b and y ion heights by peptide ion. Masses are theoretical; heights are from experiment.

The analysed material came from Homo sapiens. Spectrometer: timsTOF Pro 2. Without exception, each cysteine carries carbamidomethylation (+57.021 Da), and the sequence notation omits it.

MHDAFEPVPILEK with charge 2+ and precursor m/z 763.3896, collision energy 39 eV
384.134: 600 b3
389.239: 582 y3
455.171: 512 b4
731.282: 999 b6
795.497: 461 y7
924.540: 708 y8

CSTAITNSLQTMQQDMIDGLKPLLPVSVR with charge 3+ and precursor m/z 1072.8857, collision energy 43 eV
420.155: 821 b4
533.239: 968 b5
557.341: 225 y5
589.885: 705 y11^2
634.286: 333 b6
748.329: 999 b7
835.361: 658 b8
880.561: 604 y8
1008.656: 418 y9
1020.553: 736 y18^2
1076.504: 604 b10
1135.106: 426 y20^2
1293.789: 155 y12
1342.709: 434 y24^2

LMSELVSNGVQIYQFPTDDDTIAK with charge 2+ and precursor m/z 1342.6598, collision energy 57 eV
218.150: 935 y2
331.234: 400 y3
432.282: 247 y4
461.206: 276 b4
547.309: 999 y5
574.291: 251 b5
662.336: 459 y6
673.359: 383 b6
760.391: 183 b7
777.362: 438 y7
874.434: 349 b8
878.410: 408 y8
931.455: 315 b9
975.463: 370 y9
1030.524: 298 b10
1122.531: 293 y10
1158.582: 446 b11
1250.590: 315 y11
1413.653: 340 y12

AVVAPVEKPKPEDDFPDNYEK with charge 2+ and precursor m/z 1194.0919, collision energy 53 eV
341.218: 949 b4
537.340: 685 b6
553.262: 999 y4
765.341: 606 y6
912.410: 342 y7
1360.747: 435 b13

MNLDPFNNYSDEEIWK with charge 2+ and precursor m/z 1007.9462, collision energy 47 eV
333.192: 999 y2
359.175: 469 b3
446.276: 840 y3
474.202: 515 b4
571.254: 636 b5
718.323: 439 b6
819.388: 454 y6
906.420: 560 y7
946.409: 469 b8
1069.484: 242 y8
1183.527: 636 y9
1297.570: 303 y10
1444.638: 568 y11

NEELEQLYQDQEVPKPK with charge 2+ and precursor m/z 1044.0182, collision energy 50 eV
244.166: 378 y2
373.135: 463 b3
469.313: 663 y4
486.219: 999 b4
568.382: 391 y5
615.262: 302 b5
697.424: 353 y6
743.321: 404 b6
825.483: 264 y7
856.405: 332 b7
940.510: 565 y8
1019.468: 336 b8
1068.568: 727 y9
1147.527: 51 b9
1231.632: 327 y10
1262.554: 378 b10
1344.716: 251 y11
1601.817: 196 y13